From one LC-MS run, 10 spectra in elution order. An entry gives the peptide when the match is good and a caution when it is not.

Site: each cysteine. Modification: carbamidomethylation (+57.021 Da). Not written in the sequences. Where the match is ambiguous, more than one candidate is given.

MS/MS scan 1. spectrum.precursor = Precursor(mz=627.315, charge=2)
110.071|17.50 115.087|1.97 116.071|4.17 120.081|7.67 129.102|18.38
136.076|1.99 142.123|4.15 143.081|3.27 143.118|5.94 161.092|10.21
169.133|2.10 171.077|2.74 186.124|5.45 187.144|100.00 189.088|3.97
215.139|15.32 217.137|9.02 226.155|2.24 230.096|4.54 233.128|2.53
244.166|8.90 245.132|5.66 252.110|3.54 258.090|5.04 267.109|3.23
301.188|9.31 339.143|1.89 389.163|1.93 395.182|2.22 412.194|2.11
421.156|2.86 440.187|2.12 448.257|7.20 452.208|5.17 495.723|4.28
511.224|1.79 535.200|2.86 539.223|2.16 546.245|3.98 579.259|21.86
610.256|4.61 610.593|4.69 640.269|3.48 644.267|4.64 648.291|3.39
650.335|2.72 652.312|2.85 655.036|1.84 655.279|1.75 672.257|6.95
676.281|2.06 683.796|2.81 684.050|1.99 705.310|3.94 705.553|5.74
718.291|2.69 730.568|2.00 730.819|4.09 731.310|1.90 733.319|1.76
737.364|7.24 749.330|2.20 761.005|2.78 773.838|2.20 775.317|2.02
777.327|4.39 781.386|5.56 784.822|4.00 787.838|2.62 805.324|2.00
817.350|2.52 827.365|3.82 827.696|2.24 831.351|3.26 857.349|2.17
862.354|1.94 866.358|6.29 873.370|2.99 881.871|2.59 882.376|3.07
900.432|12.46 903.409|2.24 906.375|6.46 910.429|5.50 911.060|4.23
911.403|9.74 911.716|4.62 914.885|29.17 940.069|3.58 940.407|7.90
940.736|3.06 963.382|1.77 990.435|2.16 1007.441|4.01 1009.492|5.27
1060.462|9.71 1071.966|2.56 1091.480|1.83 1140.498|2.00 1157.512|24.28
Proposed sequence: MLVEYTQNQK
Estimated confidence: strong
Next best: n/a
Chemical formula: C54H88N14O18S; Backbone bonds with an ion: 4 of 9; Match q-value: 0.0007
Fragment annotation:
y6	781.386
y7	910.429
y8	1009.492
b2	245.132
b6	737.364
y1-H2O	129.102
a2	217.137
Y immonium	136.076
Apparently also in the isolation window: TLTSGGHAEHEGKPYCNHPCYSAMFGPK (5+, m/z 627.48): b2 215.139, y2 244.166, y3 301.188, y4 448.257, y6 650.335, y8 900.432, y9 1060.462, y10 1157.512

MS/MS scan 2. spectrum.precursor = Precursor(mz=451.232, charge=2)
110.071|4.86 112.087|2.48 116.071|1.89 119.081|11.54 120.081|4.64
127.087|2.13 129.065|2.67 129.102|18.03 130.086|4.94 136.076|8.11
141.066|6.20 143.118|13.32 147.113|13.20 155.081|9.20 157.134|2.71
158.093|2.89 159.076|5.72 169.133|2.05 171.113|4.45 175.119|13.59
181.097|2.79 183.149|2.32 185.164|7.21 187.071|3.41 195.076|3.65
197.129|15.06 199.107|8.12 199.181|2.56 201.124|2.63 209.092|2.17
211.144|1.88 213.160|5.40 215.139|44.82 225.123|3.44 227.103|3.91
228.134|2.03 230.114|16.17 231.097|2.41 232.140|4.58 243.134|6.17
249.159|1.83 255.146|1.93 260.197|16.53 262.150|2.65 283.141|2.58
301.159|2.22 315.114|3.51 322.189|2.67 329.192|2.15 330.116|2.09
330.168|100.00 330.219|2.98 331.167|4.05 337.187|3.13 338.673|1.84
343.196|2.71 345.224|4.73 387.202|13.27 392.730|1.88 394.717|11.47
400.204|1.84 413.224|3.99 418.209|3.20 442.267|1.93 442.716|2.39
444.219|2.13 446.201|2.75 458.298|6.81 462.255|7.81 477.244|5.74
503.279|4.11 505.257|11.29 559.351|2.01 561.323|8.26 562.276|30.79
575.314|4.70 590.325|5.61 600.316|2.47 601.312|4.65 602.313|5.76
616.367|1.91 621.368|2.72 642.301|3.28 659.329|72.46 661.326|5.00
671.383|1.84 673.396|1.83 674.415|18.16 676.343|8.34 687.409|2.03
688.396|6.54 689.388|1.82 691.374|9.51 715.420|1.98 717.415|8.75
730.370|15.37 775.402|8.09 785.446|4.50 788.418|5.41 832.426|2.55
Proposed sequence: ELPGCLGR
Estimated confidence: very strong
Next best: n/a
Chemical formula: C37H64N12O12S; Backbone bonds with an ion: 6 of 7; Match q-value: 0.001
Fragment annotation:
y1	175.119
y2	232.140
y3	345.224
y4	505.257
y5	562.276
y6	659.329
y6++	330.168
b2	243.134
y1-NH3	158.093
y6-NH3	642.301
b2-H2O	225.123
a2	215.139
p-NH3++	442.716
int PGC	315.114
R-NH3 immonium	112.087

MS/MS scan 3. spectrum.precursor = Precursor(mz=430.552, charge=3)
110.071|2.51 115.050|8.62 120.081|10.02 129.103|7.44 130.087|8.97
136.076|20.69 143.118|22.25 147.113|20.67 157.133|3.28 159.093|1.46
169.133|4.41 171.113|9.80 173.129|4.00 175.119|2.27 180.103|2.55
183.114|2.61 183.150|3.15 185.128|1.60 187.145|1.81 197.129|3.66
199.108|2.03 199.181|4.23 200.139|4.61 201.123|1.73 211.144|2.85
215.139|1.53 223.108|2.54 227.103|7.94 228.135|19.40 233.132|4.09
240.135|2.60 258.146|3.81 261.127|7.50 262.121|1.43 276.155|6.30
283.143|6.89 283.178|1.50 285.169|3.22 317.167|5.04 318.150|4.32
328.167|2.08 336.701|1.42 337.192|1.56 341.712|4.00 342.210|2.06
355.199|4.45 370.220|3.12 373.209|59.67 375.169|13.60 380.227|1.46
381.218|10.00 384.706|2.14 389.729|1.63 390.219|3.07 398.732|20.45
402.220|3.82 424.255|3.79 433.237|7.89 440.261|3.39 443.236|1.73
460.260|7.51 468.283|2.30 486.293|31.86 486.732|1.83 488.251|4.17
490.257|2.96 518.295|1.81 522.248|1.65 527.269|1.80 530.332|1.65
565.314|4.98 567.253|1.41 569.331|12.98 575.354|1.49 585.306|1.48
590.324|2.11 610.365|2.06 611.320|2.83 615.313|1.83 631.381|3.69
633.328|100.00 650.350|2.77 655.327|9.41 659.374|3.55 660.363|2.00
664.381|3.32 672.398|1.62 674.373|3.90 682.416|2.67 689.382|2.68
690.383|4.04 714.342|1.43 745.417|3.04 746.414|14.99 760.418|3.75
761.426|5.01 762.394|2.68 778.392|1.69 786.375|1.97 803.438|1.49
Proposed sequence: YFNPIGAHASGR
Estimated confidence: strong
Next best: n/a
Chemical formula: C58H84N18O16; Backbone bonds with an ion: 6 of 11; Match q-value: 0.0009
Fragment annotation:
y1	175.119
y5	527.269
y7	655.327
y7++	328.167
y8++	384.706
y9++	433.237
y10++	490.257
a2	283.143
H immonium	110.071
F immonium	120.081
Y immonium	136.076
Apparently also in the isolation window: GGIM(+15.99)LPEK (2+, m/z 430.73): b2 115.050, y1 147.113, b3 228.135, y2 276.155, y3 373.209, b4 375.169, y4 486.293, b5 488.251, b6 585.306, y5 633.328, y6 746.414, y7 803.438

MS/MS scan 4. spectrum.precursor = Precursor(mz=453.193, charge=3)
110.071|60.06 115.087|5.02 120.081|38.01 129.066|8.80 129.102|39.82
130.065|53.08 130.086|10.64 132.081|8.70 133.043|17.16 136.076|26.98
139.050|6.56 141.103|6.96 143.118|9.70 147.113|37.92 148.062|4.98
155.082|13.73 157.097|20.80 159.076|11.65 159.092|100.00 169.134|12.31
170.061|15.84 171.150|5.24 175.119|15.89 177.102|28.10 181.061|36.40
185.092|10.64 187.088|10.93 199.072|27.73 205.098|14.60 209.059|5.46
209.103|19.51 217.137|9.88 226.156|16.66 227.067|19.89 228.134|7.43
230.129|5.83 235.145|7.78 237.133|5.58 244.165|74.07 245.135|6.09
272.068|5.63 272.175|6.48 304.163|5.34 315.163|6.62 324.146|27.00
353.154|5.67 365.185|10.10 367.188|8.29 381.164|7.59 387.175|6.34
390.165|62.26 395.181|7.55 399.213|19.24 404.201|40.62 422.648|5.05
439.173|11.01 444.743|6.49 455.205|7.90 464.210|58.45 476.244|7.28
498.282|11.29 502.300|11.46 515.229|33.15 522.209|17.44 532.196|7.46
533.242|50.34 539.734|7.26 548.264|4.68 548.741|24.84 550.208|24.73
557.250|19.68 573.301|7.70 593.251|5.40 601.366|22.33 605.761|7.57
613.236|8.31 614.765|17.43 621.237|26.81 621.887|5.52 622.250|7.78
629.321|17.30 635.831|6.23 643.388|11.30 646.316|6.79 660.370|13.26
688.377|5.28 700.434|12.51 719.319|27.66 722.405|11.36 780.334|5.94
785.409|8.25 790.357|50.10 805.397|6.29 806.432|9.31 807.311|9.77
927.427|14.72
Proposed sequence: EDWHAWECPK
Estimated confidence: very strong
Next best: n/a
Chemical formula: C61H80N16O18S; Backbone bonds with an ion: 9 of 9; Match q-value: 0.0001
Fragment annotation:
y1	147.113
y2	244.165
y3	404.201
y4	533.242
y5	719.319
y6	790.357
y7	927.427
y7++	464.210
y8++	557.250
y9++	614.765
y1-H2O	129.102
y1-NH3	130.086
y2-H2O	226.156
y3-NH3	387.175
y4-H2O	515.229
y7-H2O++	455.205
y8-NH3++	548.741
y9-H2O++	605.761
b2-H2O	227.067
b4-H2O	550.208
b5-H2O	621.237
b6-H2O	807.311
int HA	209.103
int WH	324.146
int WHA	395.181
int DWH	439.173
H immonium	110.071
C(cam) immonium	133.043
W immonium	159.092

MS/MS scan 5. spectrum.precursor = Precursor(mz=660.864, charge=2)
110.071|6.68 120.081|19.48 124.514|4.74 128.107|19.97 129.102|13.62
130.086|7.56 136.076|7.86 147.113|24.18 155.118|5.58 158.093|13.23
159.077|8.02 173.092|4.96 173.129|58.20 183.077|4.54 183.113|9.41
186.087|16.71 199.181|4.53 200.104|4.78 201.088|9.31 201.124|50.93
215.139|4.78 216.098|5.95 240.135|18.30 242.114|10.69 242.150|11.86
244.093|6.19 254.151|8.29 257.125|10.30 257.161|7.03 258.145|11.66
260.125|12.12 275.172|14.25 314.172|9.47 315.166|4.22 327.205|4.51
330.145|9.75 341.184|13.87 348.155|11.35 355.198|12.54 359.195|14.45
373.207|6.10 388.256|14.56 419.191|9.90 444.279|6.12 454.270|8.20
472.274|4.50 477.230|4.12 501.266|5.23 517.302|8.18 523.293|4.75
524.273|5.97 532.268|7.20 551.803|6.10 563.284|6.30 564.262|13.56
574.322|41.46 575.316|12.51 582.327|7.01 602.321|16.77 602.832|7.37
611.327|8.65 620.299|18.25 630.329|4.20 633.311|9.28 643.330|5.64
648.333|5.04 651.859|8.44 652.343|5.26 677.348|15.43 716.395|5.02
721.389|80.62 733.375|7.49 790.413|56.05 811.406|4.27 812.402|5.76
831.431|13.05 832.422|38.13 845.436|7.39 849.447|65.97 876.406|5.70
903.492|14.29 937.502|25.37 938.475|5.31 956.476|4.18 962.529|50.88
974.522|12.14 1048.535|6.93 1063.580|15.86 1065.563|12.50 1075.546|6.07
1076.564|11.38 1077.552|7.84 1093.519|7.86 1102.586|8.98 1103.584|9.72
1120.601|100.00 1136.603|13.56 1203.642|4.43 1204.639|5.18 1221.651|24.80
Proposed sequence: VTGTLQFGELQK
Estimated confidence: very strong
Next best: n/a
Chemical formula: C59H97N15O19; Backbone bonds with an ion: 11 of 11; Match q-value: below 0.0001
Fragment annotation:
y1	147.113
y2	275.172
y3	388.256
y4	517.302
y5	574.322
y6	721.389
y7	849.447
y8	962.529
y9	1063.580
y10	1120.601
y11	1221.651
y11++	611.327
b2	201.124
b3	258.145
b4	359.195
b5	472.274
y1-H2O	129.102
y1-NH3	130.086
y2-H2O	257.161
y7-H2O	831.431
y7-NH3	832.422
y9-H2O++	523.293
y10-H2O	1102.586
y10-NH3	1103.584
y10-H2O++	551.803
y11-H2O	1203.642
y11-H2O++	602.321
b2-H2O	183.113
b3-H2O	240.135
b4-H2O	341.184
b5-H2O	454.270
b6-H2O	582.327
a2	173.129
a5	444.279
p-H2O++	651.859
p-NH3++	652.343
int TG	159.077
int TL	215.139
int TGT-H2O	242.114
int LQ	242.150
int TGT	260.125
int TGTL	373.207
F immonium	120.081
y11-H2O isotope	1204.639
Apparently also in the isolation window: NAAQFLLSTNDK (2+, m/z 661.35): b2 186.087, b3 257.125, y4 477.230, y5 564.262, y6 677.348, y8 937.502, y9 1065.563, y10 1136.603

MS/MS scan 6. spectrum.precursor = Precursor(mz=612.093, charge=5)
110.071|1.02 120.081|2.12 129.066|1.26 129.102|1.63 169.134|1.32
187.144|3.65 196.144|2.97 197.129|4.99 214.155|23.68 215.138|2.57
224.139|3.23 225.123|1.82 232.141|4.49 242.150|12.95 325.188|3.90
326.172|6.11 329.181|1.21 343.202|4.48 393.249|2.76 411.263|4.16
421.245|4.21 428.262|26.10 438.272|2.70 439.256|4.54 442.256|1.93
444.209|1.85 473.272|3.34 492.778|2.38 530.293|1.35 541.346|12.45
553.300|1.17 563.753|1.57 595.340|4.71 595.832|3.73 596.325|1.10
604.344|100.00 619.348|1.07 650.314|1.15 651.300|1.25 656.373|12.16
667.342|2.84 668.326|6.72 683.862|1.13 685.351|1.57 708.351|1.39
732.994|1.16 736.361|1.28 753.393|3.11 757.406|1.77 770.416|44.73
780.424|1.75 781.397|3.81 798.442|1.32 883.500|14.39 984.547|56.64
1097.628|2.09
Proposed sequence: EHFVHFLTQCHCYHVAEFQLPQTK
Estimated confidence: weak
Next best: n/a
Fragment annotation:
y4	473.272
b5	650.314
y1-H2O	129.102
H immonium	110.071
F immonium	120.081

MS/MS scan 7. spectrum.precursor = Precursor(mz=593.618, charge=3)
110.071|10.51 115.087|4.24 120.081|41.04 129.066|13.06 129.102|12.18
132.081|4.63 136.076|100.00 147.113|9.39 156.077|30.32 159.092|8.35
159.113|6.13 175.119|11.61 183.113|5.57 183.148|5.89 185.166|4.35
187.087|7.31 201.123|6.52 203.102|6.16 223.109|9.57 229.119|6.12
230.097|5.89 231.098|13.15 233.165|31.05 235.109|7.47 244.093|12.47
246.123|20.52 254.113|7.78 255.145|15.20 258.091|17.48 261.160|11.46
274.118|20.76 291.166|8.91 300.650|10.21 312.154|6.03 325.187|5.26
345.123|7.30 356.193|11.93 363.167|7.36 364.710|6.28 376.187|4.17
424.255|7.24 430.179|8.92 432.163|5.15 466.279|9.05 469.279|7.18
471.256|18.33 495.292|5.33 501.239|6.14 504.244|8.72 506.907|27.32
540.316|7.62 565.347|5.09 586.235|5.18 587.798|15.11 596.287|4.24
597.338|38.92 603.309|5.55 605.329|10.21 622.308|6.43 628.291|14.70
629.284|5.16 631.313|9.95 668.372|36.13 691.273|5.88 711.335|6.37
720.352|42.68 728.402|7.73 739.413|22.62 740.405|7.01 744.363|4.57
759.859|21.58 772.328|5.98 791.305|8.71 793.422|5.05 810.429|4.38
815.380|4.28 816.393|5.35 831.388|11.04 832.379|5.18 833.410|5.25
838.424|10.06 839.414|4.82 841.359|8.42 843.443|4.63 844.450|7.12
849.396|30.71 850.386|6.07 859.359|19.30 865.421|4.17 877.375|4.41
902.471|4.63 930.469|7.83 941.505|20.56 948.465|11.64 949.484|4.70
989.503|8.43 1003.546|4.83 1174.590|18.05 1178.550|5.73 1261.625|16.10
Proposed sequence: SWQDSSVSYAAGALTVH
Estimated confidence: very strong
Next best: n/a
Chemical formula: C78H115N21O27; Backbone bonds with an ion: 12 of 16; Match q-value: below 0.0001
Fragment annotation:
y1	156.077
y2	255.145
y3	356.193
y4	469.279
y5	540.316
y6	597.338
y7	668.372
y8	739.413
y9	902.471
y10	989.503
b2	274.118
b6	691.273
b8	877.375
y15-H2O++	744.363
b5-H2O	586.235
b7-H2O	772.328
b8-H2O	859.359
a2	246.123
int YAAG	363.167
H immonium	110.071
Y immonium	136.076
W immonium	159.092

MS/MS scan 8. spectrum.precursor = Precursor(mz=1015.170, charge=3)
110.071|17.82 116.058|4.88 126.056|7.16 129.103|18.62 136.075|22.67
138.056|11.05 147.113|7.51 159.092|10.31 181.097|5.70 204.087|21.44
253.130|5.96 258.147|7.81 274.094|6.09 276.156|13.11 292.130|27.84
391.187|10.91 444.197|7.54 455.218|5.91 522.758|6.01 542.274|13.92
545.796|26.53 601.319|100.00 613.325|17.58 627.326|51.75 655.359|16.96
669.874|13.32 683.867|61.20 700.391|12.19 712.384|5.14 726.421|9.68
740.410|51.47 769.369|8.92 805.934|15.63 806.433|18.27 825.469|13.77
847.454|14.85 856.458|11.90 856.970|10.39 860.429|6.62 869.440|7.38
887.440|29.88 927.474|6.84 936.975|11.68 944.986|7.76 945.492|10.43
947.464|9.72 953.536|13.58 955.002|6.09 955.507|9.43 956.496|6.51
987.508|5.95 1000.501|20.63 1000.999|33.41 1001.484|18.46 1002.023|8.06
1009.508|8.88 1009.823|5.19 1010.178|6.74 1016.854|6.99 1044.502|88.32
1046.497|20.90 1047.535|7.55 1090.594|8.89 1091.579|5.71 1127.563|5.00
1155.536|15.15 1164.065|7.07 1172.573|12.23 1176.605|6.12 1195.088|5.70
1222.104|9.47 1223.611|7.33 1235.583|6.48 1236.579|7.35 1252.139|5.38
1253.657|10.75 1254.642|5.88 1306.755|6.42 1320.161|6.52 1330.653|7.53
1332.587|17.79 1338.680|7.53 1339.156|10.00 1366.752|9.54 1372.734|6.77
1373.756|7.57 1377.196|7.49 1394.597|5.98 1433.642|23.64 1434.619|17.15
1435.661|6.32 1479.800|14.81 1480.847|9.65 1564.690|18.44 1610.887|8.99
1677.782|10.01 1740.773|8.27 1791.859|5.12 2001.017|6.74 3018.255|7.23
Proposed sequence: YQIHLGLQHYLIMTCQPSCVPLDEK
Estimated confidence: very strong
Next best: n/a
Chemical formula: C135H211N35O39S3; Backbone bonds with an ion: 22 of 24; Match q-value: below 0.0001
Fragment annotation:
y1	147.113
y2	276.156
y3	391.187
y5	601.319
y6	700.391
y7	860.429
y8	947.464
y9	1044.502
y9++	522.758
y10	1172.573
y11	1332.587
y12	1433.642
y13	1564.690
y14	1677.782
y20++	1195.088
y22++	1320.161
b2	292.130
b4	542.274
b5	655.359
b6	712.384
b7	825.469
b8	953.536
b9	1090.594
b9++	545.796
b10	1253.657
b10++	627.326
b11	1366.752
b11++	683.867
b12	1479.800
b12++	740.410
b13	1610.887
b13++	805.934
b14++	856.458
b16++	1000.501
b20++	1222.104
y1-H2O	129.103
y2-H2O	258.147
y10-NH3	1155.536
b14-H2O++	847.454
b15-H2O++	927.474
b19-NH3++	1164.065
p-NH3+++	1009.508
int PLDE	455.218
H immonium	110.071
Y immonium	136.075
b13++ isotope	806.433
b16++ isotope	1000.999

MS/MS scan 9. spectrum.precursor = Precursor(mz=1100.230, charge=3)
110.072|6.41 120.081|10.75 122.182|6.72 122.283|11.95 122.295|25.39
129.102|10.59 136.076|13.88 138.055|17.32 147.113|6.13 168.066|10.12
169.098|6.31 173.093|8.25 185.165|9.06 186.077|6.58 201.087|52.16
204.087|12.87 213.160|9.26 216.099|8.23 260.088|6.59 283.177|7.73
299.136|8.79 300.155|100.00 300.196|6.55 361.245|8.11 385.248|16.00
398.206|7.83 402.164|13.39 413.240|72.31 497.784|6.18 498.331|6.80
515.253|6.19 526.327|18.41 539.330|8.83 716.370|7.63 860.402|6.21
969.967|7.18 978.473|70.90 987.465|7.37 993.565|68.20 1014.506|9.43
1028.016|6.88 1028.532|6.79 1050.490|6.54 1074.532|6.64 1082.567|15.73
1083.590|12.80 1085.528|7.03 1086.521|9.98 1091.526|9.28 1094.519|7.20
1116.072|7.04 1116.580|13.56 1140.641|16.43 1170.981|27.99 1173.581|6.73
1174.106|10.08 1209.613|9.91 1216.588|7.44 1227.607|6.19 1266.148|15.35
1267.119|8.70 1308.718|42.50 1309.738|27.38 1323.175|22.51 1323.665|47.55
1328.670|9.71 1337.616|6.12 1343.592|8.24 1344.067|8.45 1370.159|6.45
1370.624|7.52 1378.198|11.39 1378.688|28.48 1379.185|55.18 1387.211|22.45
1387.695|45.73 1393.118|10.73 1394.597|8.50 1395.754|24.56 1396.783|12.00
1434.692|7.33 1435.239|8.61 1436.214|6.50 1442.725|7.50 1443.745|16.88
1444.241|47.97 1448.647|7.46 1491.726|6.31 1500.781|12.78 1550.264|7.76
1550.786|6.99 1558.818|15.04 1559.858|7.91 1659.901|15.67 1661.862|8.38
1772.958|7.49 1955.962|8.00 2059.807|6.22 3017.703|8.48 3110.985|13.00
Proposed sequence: AEVLIQNNADGTYHITYSPAFPGTYTITIK
Estimated confidence: very strong
Next best: n/a
Chemical formula: C151H228N36O47; Backbone bonds with an ion: 15 of 29; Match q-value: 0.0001
Fragment annotation:
y1	147.113
y3	361.245
y9	993.565
y10	1140.641
y12	1308.718
y13	1395.754
y14	1558.818
y16	1772.958
y20++	1116.072
y21++	1173.581
y23++	1266.148
b2	201.087
b3	300.155
b4	413.240
b5	526.327
y1-H2O	129.102
y18-NH3++	1028.532
b18-NH3++	987.465
a2	173.093
a4	385.248
a5	498.331
H immonium	110.072
F immonium	120.081
Y immonium	136.076
y20++ isotope	1116.580

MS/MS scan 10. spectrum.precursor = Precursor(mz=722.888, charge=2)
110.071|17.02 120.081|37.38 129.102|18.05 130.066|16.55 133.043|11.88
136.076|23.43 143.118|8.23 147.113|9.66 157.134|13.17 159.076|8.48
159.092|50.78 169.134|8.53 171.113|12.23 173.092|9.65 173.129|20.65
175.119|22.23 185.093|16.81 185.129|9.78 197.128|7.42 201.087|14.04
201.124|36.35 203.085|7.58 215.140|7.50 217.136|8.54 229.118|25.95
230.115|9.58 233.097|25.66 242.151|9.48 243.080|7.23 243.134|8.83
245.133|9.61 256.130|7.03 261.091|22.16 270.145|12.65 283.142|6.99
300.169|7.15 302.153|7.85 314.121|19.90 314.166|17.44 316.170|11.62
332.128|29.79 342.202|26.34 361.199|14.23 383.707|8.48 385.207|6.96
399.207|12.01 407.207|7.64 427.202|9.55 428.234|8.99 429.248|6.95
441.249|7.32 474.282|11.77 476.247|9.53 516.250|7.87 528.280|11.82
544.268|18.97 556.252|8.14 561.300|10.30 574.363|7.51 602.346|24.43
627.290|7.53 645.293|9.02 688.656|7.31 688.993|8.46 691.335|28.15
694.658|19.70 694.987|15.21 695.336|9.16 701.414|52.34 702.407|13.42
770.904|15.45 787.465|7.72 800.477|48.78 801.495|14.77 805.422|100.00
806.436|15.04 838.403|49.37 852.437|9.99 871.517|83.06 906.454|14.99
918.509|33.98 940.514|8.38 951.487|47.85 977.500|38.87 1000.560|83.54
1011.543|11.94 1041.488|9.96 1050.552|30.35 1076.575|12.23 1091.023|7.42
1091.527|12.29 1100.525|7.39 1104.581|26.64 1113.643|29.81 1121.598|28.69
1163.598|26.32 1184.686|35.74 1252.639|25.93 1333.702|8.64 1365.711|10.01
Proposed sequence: EMALEAVVQLWR
Estimated confidence: very strong
Next best: n/a
Chemical formula: C65H105N17O18S; Backbone bonds with an ion: 10 of 11; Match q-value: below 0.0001
Fragment annotation:
y1	175.119
y2	361.199
y3	474.282
y4	602.346
y5	701.414
y6	800.477
y7	871.517
y8	1000.560
y9	1113.643
y10	1184.686
b2	261.091
b3	332.128
b6	645.293
b2-H2O	243.080
b3-H2O	314.121
b4-H2O	427.202
b11-H2O	1252.639
a2	233.097
int MAL	316.170
int ALEA	385.207
W immonium	159.092

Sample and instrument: The sample originates from Mus musculus. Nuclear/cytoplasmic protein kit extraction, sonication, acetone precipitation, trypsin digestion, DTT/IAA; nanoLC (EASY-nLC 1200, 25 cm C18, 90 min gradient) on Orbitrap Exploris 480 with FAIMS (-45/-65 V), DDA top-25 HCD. Sample details: material: primary myoblasts; genotype: floxed control (Tnf flox); time: 2 days differentiation; extract: cytoplasmic protein fraction. Digestion protease: trypsin. Fragmentation was carried out by HCD, with Orbitrap Exploris 480 as the instrument.